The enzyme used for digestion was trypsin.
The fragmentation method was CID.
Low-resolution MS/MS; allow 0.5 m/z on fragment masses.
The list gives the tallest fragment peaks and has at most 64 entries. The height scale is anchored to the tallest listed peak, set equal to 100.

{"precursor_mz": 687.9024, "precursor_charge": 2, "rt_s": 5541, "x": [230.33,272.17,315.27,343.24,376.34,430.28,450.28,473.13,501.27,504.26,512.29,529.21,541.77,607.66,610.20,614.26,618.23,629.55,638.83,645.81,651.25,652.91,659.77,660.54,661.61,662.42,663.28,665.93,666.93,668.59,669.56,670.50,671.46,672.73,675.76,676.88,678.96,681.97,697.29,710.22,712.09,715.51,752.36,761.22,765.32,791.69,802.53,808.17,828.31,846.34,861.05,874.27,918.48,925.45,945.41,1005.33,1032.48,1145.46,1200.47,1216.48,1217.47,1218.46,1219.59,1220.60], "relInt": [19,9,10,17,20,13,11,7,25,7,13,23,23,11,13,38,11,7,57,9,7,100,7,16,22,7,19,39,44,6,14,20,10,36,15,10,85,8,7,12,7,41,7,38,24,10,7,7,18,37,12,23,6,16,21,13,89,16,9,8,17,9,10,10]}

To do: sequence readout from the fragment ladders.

For the precursor at m/z 687.9024 in charge state 2+, the neutral mass is 1373.790 Da.

y series (read from the C-terminus; start 19.018, water plus a proton):
y? 529.21: +510.19 = a gap (residues unknown)
y? 761.22: +232.01 = a gap that could be M + T
y? 874.27: +113.05 = L/I
y? 945.41: +71.14 = A
y? 1032.48: +87.07 = S
The gap from the last y ion to the whole peptide (MH+) is 342.32, which corresponds to L/I with the terminal +229.16

Starting from a proton (1.007), the b series reads from the N-terminus:
b1 343.24: +342.23 = L/I with the terminal +229.16
b2 430.28: +87.04 = S
b3 501.27: +70.99 = A
b4 614.26: +112.99 = L/I
b5 715.51: +101.25 = T
b6 846.34: +130.83 = M
b? 1200.47: +354.13 = a gap (residues unknown)
MH+ - H2O - last b ion: 156.32 = R

Partial sequence: [TMT6plex]-LSALTM[gap 354.13]R. L is written for L/I.

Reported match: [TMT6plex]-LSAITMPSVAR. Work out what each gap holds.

- PSVA: calculated 354.190, observed 354.13
Total: 1373.790 Da calculated, 1373.790 Da from the precursor.

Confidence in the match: 0.99
Explained peaks: 1032.48 y10+; 678.96 prec-H2O++; 715.51 b5+; 761.22 y7+; 614.26 b4+; 846.34 b6+; 501.27 b3+; 874.27 y8+; 529.21 y5+; 945.41 y9+; 828.31 b6-H2O+; 343.24 b1+; 925.45 b7-H2O+; 430.28 b2+; 315.27 a1+; 1200.47 b10+; 697.29 b5-H2O+